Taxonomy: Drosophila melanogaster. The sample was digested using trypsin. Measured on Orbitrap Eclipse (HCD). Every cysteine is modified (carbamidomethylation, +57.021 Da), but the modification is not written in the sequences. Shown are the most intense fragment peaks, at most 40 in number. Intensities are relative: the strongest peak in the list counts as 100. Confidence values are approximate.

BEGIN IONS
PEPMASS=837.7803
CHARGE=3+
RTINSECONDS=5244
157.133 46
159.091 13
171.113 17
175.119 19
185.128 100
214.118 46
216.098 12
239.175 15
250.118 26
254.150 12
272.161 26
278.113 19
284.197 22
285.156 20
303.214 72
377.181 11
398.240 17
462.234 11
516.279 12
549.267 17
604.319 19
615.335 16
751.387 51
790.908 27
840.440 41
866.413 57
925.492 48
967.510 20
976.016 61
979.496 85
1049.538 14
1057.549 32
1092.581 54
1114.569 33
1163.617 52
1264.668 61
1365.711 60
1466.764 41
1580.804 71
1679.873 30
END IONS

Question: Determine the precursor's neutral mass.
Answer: Using (m/z − 1.00728) × 3, the mass is 2510.319 Da.

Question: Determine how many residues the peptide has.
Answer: Peptide length = 22 residues.

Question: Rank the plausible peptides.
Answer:
1. IAVNYTGLVNTTTAILDFWDKR	99%

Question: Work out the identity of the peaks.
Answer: 157.133 a2; 159.091 immonium W; 171.113 internal-AV; 175.119 y1; 185.128 b2; 214.118 internal-VN; 216.098 internal-NT; 250.118 internal-NY-28; 254.150 internal-TGL-18; 272.161 internal-TGL; 278.113 internal-NY; 284.197 b3; 285.156 internal-AVN; 303.214 y2; 377.181 internal-VNY; 398.240 b4; 604.319 y4; 751.387 y5; 790.908 y13^2+; 840.440 y14^2+; 866.413 y6; 925.492 y16^2+; 967.510 y17-17^2+; 976.016 y17^2+; 979.496 y7; 1057.549 y18^2+; 1092.581 y8; 1114.569 y19^2+; 1163.617 y9; 1264.668 y10; 1365.711 y11; 1466.764 y12; 1580.804 y13; 1679.873 y14